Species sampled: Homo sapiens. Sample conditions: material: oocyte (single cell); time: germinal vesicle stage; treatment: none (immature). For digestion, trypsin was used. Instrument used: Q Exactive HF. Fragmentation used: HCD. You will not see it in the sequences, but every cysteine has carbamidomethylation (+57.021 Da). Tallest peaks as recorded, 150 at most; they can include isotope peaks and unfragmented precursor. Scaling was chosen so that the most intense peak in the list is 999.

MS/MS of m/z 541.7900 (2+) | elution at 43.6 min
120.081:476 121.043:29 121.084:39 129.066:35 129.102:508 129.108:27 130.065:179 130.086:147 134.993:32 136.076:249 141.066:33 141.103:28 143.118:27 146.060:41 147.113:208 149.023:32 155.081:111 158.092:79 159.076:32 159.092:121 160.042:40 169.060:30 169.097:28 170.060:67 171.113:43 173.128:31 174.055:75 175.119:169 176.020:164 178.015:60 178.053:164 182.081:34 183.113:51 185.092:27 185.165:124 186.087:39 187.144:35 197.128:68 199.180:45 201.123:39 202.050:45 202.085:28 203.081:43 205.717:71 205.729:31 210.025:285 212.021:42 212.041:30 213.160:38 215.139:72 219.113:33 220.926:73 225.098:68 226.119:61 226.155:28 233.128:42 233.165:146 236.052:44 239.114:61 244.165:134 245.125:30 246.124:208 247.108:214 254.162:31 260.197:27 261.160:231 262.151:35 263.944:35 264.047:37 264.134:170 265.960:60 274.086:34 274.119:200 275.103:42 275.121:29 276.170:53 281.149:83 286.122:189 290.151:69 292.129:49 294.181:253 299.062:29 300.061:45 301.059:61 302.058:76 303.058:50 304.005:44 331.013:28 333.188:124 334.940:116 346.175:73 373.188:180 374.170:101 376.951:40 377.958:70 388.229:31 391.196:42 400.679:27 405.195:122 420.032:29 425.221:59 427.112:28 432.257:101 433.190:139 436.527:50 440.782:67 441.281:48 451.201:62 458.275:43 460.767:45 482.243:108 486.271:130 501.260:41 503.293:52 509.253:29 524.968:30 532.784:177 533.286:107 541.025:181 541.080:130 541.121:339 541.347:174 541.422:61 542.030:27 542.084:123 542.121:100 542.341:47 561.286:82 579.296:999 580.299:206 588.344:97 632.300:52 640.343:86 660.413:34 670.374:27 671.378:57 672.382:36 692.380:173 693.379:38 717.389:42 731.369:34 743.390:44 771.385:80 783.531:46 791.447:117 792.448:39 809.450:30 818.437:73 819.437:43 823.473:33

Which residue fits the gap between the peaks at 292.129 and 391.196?
The match is valine (V): gap 99.067, residue mass 99.068.

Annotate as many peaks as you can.
  120.081 immonium F
  121.084 immonium F 13C
  129.102 y1-H2O
  130.086 y1-NH3
  136.076 immonium Y
  147.113 y1
  264.134 a2
  274.119 b2-H2O
  275.103 b2-NH3
  275.121 b2-H2O 13C
  276.170 y2-H2O
  286.122 internal PGM
  290.151 y5²⁺
  292.129 b2
  294.181 y2
  373.188 b3-H2O
  374.170 b3-NH3
  391.196 b3
  425.221 y3
  433.190 internal PGMF
  482.243 y4
  486.271 b4-H2O
  532.784 precursor-H2O²⁺
  533.286 precursor-H2O²⁺ 13C
  579.296 y5
  580.299 y5 13C
  640.343 b6-H2O
  692.380 y6
  693.379 y6 13C
  771.385 b7-H2O
  791.447 y7
  792.448 y7 13C

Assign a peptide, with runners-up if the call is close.
1. QYVIPGMFK [99%]

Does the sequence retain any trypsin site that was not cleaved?
It has none.